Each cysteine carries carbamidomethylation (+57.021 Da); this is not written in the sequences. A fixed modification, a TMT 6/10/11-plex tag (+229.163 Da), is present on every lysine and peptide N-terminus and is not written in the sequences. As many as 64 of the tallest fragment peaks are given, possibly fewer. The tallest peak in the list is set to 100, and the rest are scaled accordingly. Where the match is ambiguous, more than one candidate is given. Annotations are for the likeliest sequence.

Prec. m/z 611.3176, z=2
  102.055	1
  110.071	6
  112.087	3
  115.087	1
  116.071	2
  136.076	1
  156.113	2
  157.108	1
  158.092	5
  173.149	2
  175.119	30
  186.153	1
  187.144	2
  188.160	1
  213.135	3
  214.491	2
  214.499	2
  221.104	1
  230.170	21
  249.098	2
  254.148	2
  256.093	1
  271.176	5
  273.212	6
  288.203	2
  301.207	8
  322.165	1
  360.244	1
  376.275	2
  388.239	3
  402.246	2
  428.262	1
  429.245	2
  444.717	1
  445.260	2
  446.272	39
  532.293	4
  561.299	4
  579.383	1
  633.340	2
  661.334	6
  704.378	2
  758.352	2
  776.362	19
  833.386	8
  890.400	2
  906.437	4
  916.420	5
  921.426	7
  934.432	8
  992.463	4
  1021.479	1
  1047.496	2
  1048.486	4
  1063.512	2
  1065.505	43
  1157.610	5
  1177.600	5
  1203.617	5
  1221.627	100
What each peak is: 175.119 -> y1 | 288.203 -> y2 | 446.272 -> y4 | 561.299 -> y5 | 921.426 -> y9 | 301.207 -> b1 | 388.239 -> b2 | 445.260 -> b3 | 532.293 -> b4 | 661.334 -> b5 | 776.362 -> b6 | 833.386 -> b7 | 934.432 -> b8 | 157.108 -> y1-H2O | 158.092 -> y1-NH3 | 271.176 -> y2-NH3 | 428.262 -> y4-H2O | 429.245 -> y4-NH3 | 758.352 -> b6-H2O | 916.420 -> b8-H2O | 273.212 -> a1 | 360.244 -> a2 | 633.340 -> a5 | 906.437 -> a8 | 1221.627 -> precursor | 102.055 -> imm E | 112.087 -> imm R-NH3 | 230.170 -> whole tag
Likeliest peptide: ASGSEDGTLR [99%]
Chemical formula: C46[13C]4H85N14[15N]O20; Share of listed intensity explained: 72%; Source protein: Serine-threonine kinase receptor-associated protein (STRAP, Q9Y3F4); Position in protein: 281-290; Protein's organism: Homo sapiens; Measured neutral mass: 1220.621 Da; Peptide ends: one end was not made by the enzyme

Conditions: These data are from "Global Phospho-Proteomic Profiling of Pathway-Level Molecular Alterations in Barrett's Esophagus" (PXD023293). The sample analysed here came from Homo sapiens. Sample conditions: material: esophageal biopsy; multiplexed: Barrett's esophagus, paired adjacent normal and non-Barrett's control biopsies. The peptides come from proteins digested with trypsin. Data were collected on Q Exactive HF-X. Multiply charged fragments may be listed at their singly charged m/z, since the data were charge-deconvoluted.